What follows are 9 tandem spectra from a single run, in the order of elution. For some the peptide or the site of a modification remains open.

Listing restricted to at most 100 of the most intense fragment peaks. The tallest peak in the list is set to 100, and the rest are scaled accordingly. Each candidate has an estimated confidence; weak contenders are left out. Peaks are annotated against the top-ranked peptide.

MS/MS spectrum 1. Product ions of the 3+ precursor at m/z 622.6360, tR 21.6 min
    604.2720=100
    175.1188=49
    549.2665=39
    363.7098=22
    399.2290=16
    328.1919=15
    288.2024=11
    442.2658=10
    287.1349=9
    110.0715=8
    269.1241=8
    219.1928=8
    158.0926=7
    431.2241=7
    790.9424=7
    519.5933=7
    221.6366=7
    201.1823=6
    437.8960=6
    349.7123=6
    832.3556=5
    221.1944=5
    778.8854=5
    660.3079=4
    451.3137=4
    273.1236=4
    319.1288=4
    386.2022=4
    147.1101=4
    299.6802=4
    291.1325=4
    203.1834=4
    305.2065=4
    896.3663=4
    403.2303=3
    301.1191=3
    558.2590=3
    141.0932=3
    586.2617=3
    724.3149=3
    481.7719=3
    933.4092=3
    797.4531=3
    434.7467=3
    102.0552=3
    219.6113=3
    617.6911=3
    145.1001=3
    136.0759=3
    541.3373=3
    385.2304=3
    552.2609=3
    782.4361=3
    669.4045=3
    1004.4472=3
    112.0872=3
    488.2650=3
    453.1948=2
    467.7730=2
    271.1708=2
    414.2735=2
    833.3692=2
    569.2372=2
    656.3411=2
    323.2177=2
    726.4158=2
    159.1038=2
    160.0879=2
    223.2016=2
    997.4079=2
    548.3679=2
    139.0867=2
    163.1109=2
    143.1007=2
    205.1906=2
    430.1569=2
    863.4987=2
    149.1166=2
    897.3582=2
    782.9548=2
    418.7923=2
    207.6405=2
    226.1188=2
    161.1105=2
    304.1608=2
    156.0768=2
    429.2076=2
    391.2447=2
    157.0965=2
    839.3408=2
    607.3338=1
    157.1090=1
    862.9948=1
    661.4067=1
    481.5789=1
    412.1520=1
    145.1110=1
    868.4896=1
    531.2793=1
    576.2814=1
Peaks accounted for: y1 +R 175.1188, y3 +M(ox)M 453.1948, y4 +V 552.2609, y6 +GD 724.3149, y7 +D 839.3408, y8 +G 896.3663, y9 +T 997.4079, b1 +(itraq8)-H 442.2658, b1++ 221.6366, b2 +V 541.3373, b2++ 271.1708, b3++ +G 299.6802, b4++ +G 328.1919, b5 +A 726.4158, b5++ 363.7098, b6 +A 797.4531, b6++ 399.2290, b7 +A 868.4896, b7++ 434.7467, y1-H2O 157.1090, y1-NH3 158.0926, y4-CH4SO 488.2650, y6-CH4SO 660.3079, y8-CH4SO 832.3556, y9-CH4SO 933.4092, y10-CH4SO 1004.4472, a1 414.2735, imm H 110.0715, imm R-NH3 112.0872
ID: (itraq8)-HVGGAAATGDGDVM(ox)MR selected as M+1 (50%) / (itraq8)-HVGGAAATGDGDVMM(ox)R selected as M+1 (45%)
Positional isomers that this scan does not fully resolve.

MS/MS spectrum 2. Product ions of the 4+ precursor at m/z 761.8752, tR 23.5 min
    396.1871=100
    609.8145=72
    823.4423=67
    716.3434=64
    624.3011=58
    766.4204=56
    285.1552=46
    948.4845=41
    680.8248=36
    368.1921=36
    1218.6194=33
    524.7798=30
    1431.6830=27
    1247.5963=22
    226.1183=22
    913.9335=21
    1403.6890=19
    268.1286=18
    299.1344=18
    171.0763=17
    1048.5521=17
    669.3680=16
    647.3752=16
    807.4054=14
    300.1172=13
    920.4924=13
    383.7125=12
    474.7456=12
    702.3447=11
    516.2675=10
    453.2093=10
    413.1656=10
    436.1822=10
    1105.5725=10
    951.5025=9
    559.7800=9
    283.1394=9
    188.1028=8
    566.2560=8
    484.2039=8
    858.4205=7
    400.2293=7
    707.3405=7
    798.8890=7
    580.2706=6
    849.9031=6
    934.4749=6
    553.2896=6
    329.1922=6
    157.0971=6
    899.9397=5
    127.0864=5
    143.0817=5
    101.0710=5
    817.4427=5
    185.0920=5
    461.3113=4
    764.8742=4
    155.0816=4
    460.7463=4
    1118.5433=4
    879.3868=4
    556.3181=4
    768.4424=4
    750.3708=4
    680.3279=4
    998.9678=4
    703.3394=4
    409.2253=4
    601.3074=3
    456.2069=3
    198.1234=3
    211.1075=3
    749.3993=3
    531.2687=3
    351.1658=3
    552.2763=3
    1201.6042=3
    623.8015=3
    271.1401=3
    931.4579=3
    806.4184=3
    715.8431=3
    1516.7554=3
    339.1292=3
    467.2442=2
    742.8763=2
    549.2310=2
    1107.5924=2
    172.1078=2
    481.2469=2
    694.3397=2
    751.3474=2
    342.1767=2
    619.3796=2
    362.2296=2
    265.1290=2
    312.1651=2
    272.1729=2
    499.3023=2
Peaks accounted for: y2 +PR 272.1729, y3 +G 329.1922, y4 +A 400.2293, y5 +V 499.3023, y6 +G 556.3181, y7 +P(ox) 669.3680, y8 +P 766.4204, y8++ 383.7125, y9 +G 823.4423, y10 +Q 951.5025, y11 +P 1048.5521, y11++ 524.7798, y12 +G 1105.5725, y12++ 553.2896, y13 +P(ox) 1218.6194, y13++ 609.8145, y15 +GQ 1403.6890, y16 +P(ox) 1516.7554, y17++ +P 807.4054, b1 +(itraq8)-R 461.3113, b3 +GE 647.3752, b5 +P(ox)G 817.4427, b5++ 409.2253, b6 +M 948.4845, b6++ 474.7456, b7++ +P(ox) 531.2687, b8 +G 1118.5433, b8++ 559.7800, b9 +E 1247.5963, b9++ 624.3011, b10++ +P(ox) 680.8248, b11 +A 1431.6830, b11++ 716.3434, b12++ +P 764.8742, b14++ +P(ox)G 849.9031, b15++ +Q 913.9335, b17++ +P(ox)G 998.9678, y3-NH3 312.1651, y8-NH3 749.3993, y9-NH3 806.4184, y10-NH3 934.4749, y11-NH3++ 516.2675, y13-NH3 1201.6042, y16-NH3++ 750.3708, y17-NH3++ 798.8890, b6-NH3 931.4579, b11-H2O++ 707.3405, a3 619.3796, a6 920.4924, int. GP-CO 127.0864, int. P(ox)G-CO 143.0817, int. GP 155.0816, int. GV 157.0971, int. P(ox)G 171.0763, int. P(ox)A 185.0920, int. PQ-CO 198.1234, int. PP(ox) 211.1075, int. PQ 226.1183, int. PP(ox)G 268.1286, int. GPQ 283.1394, int. GVAG 285.1552, int. P(ox)GQ 299.1344, int. GEP(ox) 300.1172, int. PP(ox)GQ 396.1871, int. P(ox)GEP(ox) 413.1656, int. P(ox)GPQG 453.2093, int. P(ox)GEP(ox)A 484.2039, int. PP(ox)GQP(ox)G 566.2560, int. P(ox)APP(ox)GQ 580.2706, imm Q 101.0710
ID: (itraq8)-RGEP(ox)GMP(ox)GEP(ox)APP(ox)GQP(ox)GPQGPP(ox)GVAGPR (70%)

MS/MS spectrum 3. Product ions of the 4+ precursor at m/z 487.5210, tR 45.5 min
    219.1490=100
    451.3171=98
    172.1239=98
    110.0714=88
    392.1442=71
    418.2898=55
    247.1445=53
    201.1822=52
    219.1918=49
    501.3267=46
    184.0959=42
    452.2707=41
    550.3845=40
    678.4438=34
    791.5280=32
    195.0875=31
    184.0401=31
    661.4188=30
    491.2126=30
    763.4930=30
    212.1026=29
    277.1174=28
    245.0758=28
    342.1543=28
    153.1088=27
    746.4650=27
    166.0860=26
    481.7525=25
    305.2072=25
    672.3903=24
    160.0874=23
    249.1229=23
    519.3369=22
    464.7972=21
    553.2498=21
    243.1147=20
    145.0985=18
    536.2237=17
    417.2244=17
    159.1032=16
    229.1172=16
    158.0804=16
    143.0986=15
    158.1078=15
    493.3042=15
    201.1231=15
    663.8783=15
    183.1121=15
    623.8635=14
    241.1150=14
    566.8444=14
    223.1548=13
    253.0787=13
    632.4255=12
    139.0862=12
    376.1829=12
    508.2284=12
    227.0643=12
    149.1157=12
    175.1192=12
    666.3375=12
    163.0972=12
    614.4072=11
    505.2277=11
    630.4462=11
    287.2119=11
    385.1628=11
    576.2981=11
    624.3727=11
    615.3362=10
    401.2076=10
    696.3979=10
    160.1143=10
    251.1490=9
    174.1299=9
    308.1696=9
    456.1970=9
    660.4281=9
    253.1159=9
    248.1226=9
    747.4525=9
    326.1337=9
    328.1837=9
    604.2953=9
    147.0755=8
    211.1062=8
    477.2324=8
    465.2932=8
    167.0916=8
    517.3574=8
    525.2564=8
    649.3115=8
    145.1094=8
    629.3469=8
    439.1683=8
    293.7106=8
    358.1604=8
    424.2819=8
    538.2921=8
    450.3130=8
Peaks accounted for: y1 +K(itraq8) 451.3171, y2 +V 550.3845, y3 +Q 678.4438, y4 +I 791.5280, y5++ +H 464.7972, y6++ +G 493.3042, y7++ +F 566.8444, y8++ +N 623.8635, y9++ +P 672.3903, b2 +VF 247.1445, b3 +E 376.1829, b4 +D 491.2126, b5 +L 604.2953, y3-NH3 661.4188, y9-NH3++ 663.8783, a2 219.1490, a5 576.2981, int. GHI 308.1696, int. FGH 342.1543, int. EDL 358.1604, int. FED 392.1442, int. NFGH 456.1970, int. FEDL 505.2277, int. PNFGH 553.2498, int. PNFGHI 666.3375, imm H 110.0714
ID: VFEDLPNFGHIQVK(itraq8) (99%)

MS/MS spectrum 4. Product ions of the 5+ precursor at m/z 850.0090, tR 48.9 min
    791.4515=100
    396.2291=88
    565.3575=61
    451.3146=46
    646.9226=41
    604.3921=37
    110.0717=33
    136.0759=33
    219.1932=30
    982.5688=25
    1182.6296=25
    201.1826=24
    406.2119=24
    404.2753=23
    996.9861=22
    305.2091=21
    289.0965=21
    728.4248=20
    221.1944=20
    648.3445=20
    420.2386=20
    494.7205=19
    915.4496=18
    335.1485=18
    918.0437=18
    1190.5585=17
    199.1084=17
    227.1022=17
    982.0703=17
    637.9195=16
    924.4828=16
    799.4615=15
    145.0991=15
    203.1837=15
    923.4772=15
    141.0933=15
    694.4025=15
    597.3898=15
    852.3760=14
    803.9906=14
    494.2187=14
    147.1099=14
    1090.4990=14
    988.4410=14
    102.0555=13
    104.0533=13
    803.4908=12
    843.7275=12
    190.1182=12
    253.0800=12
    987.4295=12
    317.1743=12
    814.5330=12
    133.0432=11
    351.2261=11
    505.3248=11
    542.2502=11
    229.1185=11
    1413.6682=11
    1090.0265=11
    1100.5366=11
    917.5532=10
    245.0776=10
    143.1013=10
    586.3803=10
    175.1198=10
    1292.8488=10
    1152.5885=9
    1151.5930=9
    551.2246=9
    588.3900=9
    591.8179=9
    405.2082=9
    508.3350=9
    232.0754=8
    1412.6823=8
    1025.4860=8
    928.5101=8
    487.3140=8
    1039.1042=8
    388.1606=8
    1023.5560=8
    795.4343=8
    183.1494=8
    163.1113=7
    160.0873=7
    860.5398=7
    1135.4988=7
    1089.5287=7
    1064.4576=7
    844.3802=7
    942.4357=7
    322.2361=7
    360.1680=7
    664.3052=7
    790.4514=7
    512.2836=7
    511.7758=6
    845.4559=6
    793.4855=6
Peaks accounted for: y1 +K(itraq8) 451.3146, y2 +G 508.3350, y3 +G 565.3575, y4 +E 694.4025, y5 +P 791.4515, y5++ 396.2291, b1 +(itraq8)-V 404.2753, b14++ 915.4496, b15++ +Y 996.9861, b16++ +G 1025.4860, b17++ +Q 1089.5287, b19++ +SD 1190.5585, y18-H2O++ 1090.0265, y18-NH3++ 1090.4990, int. C(cam)AG 289.0965, int. C(cam)AGV 388.1606, imm E 102.0555, imm M 104.0533, imm C(cam) 133.0432, imm Y 136.0759, whole tag 305.2091
ID: (itraq8)-VS(-h2o)VPIVSDDEC(cam)RDAYGQSDIEDSMIC(cam)AGVPEGGK(itraq8) (10%) / (itraq8)-VSVPIVS(-h2o)DDEC(cam)RDAYGQSDIEDSMIC(cam)AGVPEGGK(itraq8) (10%) / (itraq8)-VSVPIVSDDEC(cam)RD(-h2o)AYGQSDIEDSMIC(cam)AGVPEGGK(itraq8) (5%)
Positional isomers that this scan does not fully resolve.

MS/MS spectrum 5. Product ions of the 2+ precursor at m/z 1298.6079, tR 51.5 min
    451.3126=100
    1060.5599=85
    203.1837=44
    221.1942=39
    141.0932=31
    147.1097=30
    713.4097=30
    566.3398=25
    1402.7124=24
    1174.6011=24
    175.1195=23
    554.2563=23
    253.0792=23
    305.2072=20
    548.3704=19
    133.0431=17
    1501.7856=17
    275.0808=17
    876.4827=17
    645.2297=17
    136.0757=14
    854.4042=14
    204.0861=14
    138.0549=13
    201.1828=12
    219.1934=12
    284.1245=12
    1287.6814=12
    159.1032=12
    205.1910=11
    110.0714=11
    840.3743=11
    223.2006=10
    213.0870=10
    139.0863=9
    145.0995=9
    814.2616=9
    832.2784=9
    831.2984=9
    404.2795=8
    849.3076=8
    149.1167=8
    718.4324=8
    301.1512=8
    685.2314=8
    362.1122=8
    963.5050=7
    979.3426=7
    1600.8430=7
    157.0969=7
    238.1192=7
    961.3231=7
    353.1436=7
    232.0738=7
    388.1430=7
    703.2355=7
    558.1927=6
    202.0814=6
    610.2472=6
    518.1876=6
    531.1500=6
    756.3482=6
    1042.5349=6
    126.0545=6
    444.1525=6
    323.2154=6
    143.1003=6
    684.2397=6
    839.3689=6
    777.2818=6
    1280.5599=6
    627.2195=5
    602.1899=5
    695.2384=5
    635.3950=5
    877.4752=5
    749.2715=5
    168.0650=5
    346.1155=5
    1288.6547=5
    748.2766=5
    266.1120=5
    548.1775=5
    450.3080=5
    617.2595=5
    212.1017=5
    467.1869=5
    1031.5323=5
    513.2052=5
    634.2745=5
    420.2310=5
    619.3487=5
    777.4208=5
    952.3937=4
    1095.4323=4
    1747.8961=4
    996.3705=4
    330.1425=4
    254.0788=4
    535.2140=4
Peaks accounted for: y1 +K(itraq8) 451.3126, y2 +D 566.3398, y3 +F 713.4097, y4 +Y 876.4827, y5 +S 963.5050, y6 +P 1060.5599, y7 +N 1174.6011, y8 +L 1287.6814, y9 +D 1402.7124, y10 +V 1501.7856, y11 +V 1600.8430, y12 +F 1747.8961, b8 849.3076, b9 +F 996.3705, b10 +V 1095.4323, y6-H2O 1042.5349, b2-H2O 213.0870, b3-H2O 284.1245, b4-H2O 444.1525, b5-H2O 558.1927, b6-H2O 645.2297, b7-NH3 703.2355, b8-H2O 831.2984, b8-NH3 832.2784, b9-NH3 979.3426, int. AC(cam)N 346.1155, int. C(cam)NS 362.1122, int. NSGE 388.1430, int. PSYFD 610.2472, imm C(cam) 133.0431, imm Y 136.0757
ID: ETAC(cam)NSGEFVVDLNPSYFDK(itraq8) (99%)

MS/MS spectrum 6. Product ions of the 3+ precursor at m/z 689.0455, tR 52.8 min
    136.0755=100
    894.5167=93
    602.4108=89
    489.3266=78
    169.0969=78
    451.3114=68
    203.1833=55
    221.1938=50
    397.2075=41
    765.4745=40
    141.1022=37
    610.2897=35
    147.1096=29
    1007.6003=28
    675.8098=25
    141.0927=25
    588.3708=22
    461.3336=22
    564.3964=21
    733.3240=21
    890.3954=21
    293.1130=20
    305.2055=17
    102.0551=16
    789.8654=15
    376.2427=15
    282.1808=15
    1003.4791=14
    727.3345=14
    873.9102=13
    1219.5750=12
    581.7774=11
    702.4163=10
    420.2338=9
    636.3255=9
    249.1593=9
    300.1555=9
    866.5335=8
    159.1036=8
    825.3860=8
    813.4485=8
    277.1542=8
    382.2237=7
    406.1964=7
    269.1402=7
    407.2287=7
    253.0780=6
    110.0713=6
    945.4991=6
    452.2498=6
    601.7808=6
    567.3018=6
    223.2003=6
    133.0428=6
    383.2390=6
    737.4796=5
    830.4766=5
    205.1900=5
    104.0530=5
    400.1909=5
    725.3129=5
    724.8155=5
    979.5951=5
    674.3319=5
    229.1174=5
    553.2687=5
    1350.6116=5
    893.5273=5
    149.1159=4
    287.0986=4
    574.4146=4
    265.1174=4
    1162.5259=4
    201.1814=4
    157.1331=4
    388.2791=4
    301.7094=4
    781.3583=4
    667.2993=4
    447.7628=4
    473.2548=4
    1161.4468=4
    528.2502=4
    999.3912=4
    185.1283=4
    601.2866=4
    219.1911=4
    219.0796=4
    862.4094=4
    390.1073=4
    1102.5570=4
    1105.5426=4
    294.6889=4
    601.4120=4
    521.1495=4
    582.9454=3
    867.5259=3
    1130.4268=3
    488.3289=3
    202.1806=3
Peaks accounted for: y1 +K(itraq8) 451.3114, y2 +L 564.3964, y8++ 588.3708, b1 +(itraq8)-D 420.2338, b2 +F 567.3018, b3 +C(cam) 727.3345, b4 +Y 890.3954, b5 +L 1003.4791, b6 +V 1102.5570, imm C(cam) 133.0428, imm Y 136.0755
ID: (itraq8)-DFC(cam)YLVN(deam)GNLLK(itraq8) (70%) / (itraq8)-DFC(cam)YLVNGN(deam)LLK(itraq8) (5%)
Positional isomers that this scan does not fully resolve.

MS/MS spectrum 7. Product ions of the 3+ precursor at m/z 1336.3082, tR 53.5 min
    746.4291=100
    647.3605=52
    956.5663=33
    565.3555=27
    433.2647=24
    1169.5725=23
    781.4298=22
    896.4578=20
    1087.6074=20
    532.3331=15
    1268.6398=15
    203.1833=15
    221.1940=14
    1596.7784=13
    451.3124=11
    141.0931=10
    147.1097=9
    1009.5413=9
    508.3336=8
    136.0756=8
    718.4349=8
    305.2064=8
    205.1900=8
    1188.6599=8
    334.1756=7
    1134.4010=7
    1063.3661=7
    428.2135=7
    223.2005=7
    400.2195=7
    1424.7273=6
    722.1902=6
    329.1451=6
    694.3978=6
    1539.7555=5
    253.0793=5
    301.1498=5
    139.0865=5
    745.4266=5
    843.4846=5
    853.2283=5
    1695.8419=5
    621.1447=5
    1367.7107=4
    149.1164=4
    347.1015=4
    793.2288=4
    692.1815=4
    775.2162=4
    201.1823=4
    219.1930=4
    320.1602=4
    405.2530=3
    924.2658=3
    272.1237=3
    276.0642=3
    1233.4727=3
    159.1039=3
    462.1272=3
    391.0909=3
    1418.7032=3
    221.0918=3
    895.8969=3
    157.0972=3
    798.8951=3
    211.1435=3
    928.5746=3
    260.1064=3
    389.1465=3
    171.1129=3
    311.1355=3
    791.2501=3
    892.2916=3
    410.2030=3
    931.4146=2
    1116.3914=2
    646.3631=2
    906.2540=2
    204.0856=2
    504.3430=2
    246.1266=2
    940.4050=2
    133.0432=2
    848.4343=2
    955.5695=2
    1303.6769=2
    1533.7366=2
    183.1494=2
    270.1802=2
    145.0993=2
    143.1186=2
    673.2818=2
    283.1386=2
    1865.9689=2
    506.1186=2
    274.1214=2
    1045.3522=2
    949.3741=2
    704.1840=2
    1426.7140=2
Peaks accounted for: y1 +K(itraq8) 451.3124, y2 +G 508.3336, y3 +G 565.3555, y4 +E 694.3978, y5 +S 781.4298, y6 +D 896.4578, y7 +I 1009.5413, y8 +C(cam) 1169.5725, y9 +V 1268.6398, y10 +V 1367.7107, y11 +G 1424.7273, y12 +N(deam) 1539.7555, y13 +G 1596.7784, y13++ 798.8951, y14 +V 1695.8419, y14++ 848.4343, y16 +GI 1865.9689, b1 +(itraq8)-Q 433.2647, b2 +V 532.3331, b3 +D 647.3605, b4 +V 746.4291, b5 +P 843.4846, b6 +I 956.5663, b7 +M 1087.6074, b8 +T 1188.6599, b9 +N(deam) 1303.6769, b10 +D 1418.7032, b11 +D 1533.7366, a2 504.3430, a4 718.4349, a6 928.5746, int. AV-CO 143.1186, int. VG 157.0972, int. AV 171.1129, int. PI-CO 183.1494, int. PI 211.1435, int. YG 221.0918, int. C(cam)I-CO 246.1266, int. VC(cam) 260.1064, int. GIV 270.1802, int. VGN(deam) 272.1237, int. C(cam)I 274.1214, int. DC(cam) 276.0642, int. VYG 320.1602, int. VGN(deam)G 329.1451, int. AVY 334.1756, int. C(cam)DA 347.1015, int. C(cam)ID 389.1465, int. DDC(cam) 391.0909, int. DC(cam)DA 462.1272, int. N(deam)DDC(cam) 506.1186, int. PIMTN(deam)D 673.2818, imm C(cam) 133.0432, imm Y 136.0756
ID: (itraq8)-QVDVPIMTN(deam)DDC(cam)DAVYGIVGN(deam)GVVC(cam)IDSEGGK(itraq8) (99%)

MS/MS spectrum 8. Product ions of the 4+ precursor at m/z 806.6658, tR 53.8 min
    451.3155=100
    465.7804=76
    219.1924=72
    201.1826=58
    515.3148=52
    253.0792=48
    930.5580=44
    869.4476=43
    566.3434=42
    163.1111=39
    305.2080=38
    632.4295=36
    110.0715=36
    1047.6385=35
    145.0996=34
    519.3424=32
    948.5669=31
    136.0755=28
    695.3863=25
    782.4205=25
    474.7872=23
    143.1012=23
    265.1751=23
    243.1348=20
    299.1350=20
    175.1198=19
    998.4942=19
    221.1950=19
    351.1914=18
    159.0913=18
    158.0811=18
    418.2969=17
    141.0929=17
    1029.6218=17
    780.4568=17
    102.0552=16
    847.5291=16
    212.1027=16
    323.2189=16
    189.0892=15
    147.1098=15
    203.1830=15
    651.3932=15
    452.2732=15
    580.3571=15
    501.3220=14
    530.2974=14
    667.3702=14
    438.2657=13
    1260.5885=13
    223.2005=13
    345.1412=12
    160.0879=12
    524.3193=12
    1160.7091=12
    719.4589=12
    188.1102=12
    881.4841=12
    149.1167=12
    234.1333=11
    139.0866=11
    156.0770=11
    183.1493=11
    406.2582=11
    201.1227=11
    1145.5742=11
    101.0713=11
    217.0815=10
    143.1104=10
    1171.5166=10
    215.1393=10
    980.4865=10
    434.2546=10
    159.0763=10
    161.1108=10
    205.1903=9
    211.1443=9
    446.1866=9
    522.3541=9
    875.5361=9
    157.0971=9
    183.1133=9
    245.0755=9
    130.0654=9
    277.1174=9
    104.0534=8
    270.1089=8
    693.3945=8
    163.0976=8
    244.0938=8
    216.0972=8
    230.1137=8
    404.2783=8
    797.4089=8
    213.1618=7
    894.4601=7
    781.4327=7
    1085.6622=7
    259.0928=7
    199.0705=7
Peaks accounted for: y1 +K(itraq8) 451.3155, y2 +D 566.3434, y3 +E 695.3863, y4 +S 782.4205, y5 +S 869.4476, y6 +E 998.4942, y7 +F 1145.5742, y8 +D 1260.5885, b1 +(itraq8)-T 406.2582, b2 +I 519.3424, b3 +L 632.4295, b4 +S 719.4589, b5 +Q 847.5291, b6 +T 948.5669, b7 +V 1047.6385, b8 +L 1160.7091, y6-H2O 980.4865, b6-H2O 930.5580, b7-H2O 1029.6218, int. ASA-H2O 212.1027, int. ASA 230.1137, int. TQD 345.1412, int. DTTQ 446.1866, imm Q 101.0713, imm E 102.0552
ID: (itraq8)-TILSQTVLEASADTTQDFESSEDK(itraq8) (99%)

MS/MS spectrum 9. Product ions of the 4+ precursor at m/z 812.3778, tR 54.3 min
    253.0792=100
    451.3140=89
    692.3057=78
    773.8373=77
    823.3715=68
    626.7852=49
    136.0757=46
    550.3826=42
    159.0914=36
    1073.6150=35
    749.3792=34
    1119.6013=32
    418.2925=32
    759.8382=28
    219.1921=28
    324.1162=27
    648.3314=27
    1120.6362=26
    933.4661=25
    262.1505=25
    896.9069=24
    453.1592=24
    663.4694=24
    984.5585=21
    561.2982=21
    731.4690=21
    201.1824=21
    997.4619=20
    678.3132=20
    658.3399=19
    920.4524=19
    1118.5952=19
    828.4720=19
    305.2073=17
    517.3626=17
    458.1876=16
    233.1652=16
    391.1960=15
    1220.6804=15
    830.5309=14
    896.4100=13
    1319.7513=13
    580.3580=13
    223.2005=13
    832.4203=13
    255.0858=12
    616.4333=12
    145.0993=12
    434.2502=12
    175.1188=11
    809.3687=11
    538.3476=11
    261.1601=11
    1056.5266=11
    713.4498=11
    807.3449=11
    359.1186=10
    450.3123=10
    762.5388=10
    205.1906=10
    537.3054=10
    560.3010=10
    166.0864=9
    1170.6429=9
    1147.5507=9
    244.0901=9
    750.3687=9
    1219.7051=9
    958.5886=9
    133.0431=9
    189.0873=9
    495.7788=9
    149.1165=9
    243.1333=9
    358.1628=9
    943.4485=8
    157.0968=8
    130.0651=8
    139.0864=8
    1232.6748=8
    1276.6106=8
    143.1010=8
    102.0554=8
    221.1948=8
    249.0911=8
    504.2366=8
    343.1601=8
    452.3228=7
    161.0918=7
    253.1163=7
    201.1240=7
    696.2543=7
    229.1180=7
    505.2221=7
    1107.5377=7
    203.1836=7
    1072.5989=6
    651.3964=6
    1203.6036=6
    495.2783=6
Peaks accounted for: y1 +R 175.1188, y2 +S 262.1505, y3 +E 391.1960, y5 +GI 561.2982, y6 +S 648.3314, y7 +T 749.3792, y8 +M(ox) 896.4100, y9 +T 997.4619, b1 +(itraq8)-E 434.2502, b3 +SH 658.3399, b8++ 626.7852, b9++ +M 692.3057, b10++ +Y 773.8373, b11++ +V 823.3715, b12++ +F 896.9069, y9-CH4SO 933.4661, y11-CH4SO 1147.5507, int. IED 358.1628, imm E 102.0554, imm Y 136.0757
ID: (itraq8)-ESHPHDMNMYVFIEDVTM(ox)TSGIESR selected as M+1 (99%)

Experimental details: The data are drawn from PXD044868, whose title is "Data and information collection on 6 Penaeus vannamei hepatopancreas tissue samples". The sample analysed here came from Penaeus vannamei. Conditions of this sample: material: hepatopancreas; treatment: white spot syndrome virus infection; time: 12 h post infection. Protease for the digest: trypsin. MS used: Q Exactive HF.